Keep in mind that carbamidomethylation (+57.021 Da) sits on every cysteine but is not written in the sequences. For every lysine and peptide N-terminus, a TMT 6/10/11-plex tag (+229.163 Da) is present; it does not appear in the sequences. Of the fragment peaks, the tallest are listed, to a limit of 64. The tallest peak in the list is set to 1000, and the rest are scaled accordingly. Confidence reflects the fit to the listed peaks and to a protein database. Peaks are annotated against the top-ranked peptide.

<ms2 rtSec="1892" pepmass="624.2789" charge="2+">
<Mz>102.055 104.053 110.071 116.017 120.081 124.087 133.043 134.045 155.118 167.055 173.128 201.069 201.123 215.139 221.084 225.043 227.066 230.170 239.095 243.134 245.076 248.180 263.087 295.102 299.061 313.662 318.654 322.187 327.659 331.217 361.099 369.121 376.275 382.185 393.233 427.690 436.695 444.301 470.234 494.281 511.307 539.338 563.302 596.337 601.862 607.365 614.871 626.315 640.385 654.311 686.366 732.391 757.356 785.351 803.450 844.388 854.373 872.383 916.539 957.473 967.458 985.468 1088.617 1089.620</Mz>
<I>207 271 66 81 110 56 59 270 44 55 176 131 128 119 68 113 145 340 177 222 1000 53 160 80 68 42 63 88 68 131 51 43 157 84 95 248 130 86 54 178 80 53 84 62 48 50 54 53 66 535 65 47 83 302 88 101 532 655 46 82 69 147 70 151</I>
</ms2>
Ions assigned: 102.055 imm E, 104.053 imm M, 133.043 imm C(cam), 134.045 y1, 173.128 internal-SL-CO, 201.123 internal-SL, 215.139 internal-LE-CO, 230.170 whole tag, 243.134 internal-LE, 245.076 y2-H2O, 263.087 y2, 393.233 b1, 494.281 b2, 626.315 a3, 654.311 b3, 757.356 a4, 785.351 b4, 844.388 a5, 854.373 b5-H2O, 872.383 b5, 957.473 a6, 967.458 b6-H2O, 985.468 b6
Top candidate: YTCMSLED
Chance of being right: 0.99
Modifications: only the fixed ones; Calculated mass: 1246.5413 Da; Mass error: +1.6 ppm; Residues whose order the peaks leave open: none

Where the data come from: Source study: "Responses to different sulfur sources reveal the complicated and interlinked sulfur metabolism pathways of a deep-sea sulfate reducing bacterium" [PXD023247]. This one is from Oceanidesulfovibrio marinus. The sample was digested using trypsin. Instrument = Q Exactive Plus; fragmentation = HCD.